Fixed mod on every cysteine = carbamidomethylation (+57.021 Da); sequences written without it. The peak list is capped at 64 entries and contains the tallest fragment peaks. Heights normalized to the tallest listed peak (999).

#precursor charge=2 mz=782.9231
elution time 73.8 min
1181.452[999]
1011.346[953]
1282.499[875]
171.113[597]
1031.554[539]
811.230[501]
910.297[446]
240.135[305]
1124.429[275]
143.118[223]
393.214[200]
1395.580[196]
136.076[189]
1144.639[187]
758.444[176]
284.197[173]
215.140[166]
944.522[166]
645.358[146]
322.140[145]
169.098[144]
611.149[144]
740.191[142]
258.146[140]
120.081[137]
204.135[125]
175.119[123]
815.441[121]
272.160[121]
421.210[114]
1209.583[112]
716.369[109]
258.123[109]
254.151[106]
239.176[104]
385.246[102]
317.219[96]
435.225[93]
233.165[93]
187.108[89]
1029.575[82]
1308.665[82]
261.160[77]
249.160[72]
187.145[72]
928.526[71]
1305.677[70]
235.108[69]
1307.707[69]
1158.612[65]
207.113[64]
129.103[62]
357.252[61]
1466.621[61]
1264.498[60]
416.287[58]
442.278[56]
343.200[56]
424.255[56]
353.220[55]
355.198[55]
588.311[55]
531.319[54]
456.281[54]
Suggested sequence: VSAYISWINDVIGK
Assignment confidence: 0.99
Alternative assignments: nothing close
Elemental formula: C73H113N17O21
Monoisotopic mass: 1563.8297 Da
Precursor mass error: +1.2 ppm
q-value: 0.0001
From protein: pancreatic elastase (cela1.3, Q6DGW4)
Residues: 254-267
Observed mass: 1563.832 Da
Explained peaks:
129.103  y1-H2O
136.076  immonium Y
169.098  b2-H2O
187.108  b2
204.135  y2
240.135  b3-H2O
258.146  b3
317.219  y3
322.140  int SAY
393.214  a4
416.287  y4
421.210  b4
435.225  int SAYI
531.319  y5
645.358  y6
758.444  y7
944.522  y8
1031.554  y9
1144.639  y10
1307.707  y11

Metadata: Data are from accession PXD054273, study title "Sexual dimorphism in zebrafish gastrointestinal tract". This sample is of Danio rerio origin. Sample details: material: gastrointestinal tract. Proteins were subjected to digestion with trypsin. Spectra from Q Exactive HF, fragmentation method HCD.